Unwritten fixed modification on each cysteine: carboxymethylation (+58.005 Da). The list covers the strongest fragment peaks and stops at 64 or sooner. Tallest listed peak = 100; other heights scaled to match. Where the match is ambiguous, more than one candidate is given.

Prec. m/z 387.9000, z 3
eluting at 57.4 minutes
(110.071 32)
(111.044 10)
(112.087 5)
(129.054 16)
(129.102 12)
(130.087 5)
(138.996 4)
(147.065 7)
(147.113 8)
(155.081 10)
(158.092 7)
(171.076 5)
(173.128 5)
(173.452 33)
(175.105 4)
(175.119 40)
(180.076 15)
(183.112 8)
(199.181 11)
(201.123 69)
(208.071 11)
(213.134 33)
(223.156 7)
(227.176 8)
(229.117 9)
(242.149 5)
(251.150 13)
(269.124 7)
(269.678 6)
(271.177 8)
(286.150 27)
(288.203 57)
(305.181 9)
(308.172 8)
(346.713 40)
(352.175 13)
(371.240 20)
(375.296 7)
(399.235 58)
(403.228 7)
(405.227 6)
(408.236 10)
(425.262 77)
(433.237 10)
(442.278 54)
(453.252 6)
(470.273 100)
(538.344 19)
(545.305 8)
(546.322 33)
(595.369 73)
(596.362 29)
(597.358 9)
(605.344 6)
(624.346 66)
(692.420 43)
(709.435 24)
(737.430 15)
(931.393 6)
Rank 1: RELAPGLHLR
P(correct): 0.99
Mods: none
Formula: C51H88N18O13
Theoretical neutral mass: 1160.6778 Da
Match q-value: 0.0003
Precursor neutral mass: 1160.678 Da
Order not fixed by the main ion series: R1-E2
Ion assignments: 110.071 [imm H]; 112.087 [imm R-NH3]; 155.081 [internal-PG]; 158.092 [y1-NH3]; 175.119 [y1]; 213.134 [y3^2]; 223.156 [internal-LH-CO]; 251.150 [internal-LH]; 269.124 [b2-NH3]; 269.678 [y4^2]; 271.177 [y2-NH3]; 286.150 [b2]; 288.203 [y2]; 308.172 [internal-GLH]; 346.713 [y6^2]; 371.240 [a3]; 399.235 [b3]; 405.227 [internal-PGLH]; 408.236 [y3-NH3]; 425.262 [y3]; 442.278 [a4]; 470.273 [b4]; 538.344 [y4]; 595.369 [y5]; 624.346 [b6]; 692.420 [y6]; 709.435 [a7]; 737.430 [b7]

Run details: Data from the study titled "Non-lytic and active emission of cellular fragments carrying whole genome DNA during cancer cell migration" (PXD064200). The sample is from Mus musculus. EV proteins from 200 ml conditioned medium; 20 µg in-gel stacking, DTT reduction, alkylation, trypsin; C18 nanoLC 3 h gradient; Orbitrap Fusion DDA, MS1 120k, HCD 15k, top speed. Proteins were digested with trypsin. The instrument used was Orbitrap Fusion.